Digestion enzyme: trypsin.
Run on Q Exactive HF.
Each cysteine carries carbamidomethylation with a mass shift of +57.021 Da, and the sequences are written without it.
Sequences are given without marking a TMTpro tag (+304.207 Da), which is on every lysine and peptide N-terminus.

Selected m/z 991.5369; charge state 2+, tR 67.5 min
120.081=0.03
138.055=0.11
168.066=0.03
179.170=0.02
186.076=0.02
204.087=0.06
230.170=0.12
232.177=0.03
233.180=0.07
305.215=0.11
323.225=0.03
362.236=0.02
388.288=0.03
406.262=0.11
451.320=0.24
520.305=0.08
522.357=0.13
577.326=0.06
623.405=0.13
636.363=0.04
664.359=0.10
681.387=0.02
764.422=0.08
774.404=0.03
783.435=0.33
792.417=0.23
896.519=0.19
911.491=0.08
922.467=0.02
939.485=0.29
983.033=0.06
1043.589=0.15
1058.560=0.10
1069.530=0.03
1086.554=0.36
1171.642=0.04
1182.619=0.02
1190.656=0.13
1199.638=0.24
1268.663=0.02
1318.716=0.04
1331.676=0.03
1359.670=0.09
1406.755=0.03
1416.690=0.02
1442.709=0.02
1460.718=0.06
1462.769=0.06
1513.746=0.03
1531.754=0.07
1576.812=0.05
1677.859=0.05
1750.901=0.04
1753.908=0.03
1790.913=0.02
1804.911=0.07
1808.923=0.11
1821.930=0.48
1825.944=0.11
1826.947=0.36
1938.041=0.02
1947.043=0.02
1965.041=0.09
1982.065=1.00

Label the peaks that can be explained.
451.320: y1 +K | 522.357: y2 +A | 623.405: y3 +T | 783.435: y4 +C | 896.519: y5 +I | 1043.589: y6 +F | 1190.656: y7 +F | 1318.716: y8 +Q | 1462.769: y10 +GS | 1576.812: y11 +N | 406.262: b1 +T | 520.305: b2 +N | 577.326: b3 +G | 664.359: b4 +S | 792.417: b5 +Q | 939.485: b6 +F | 1086.554: b7 +F | 1199.638: b8 +I | 1359.670: b9 +C | 1460.718: b10 +T | 1531.754: b11 +A | 774.404: b5-H2O | 922.467: b6-NH3 | 1069.530: b7-NH3 | 1182.619: b8-NH3 | 1442.709: b10-H2O | 1513.746: b11-H2O | 636.363: a4 | 764.422: a5 | 911.491: a6 | 1058.560: a7 | 1171.642: a8 | 1331.676: a9 | 1982.065: precursor | 120.081: immonium F | 305.215: intact tag

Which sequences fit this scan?
TNGSQFFICTAK
Certainty: 0.99

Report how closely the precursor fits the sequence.
The calculated value is m/z 991.5367, and the resulting error is +0.2 ppm.

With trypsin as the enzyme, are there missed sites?
None were missed.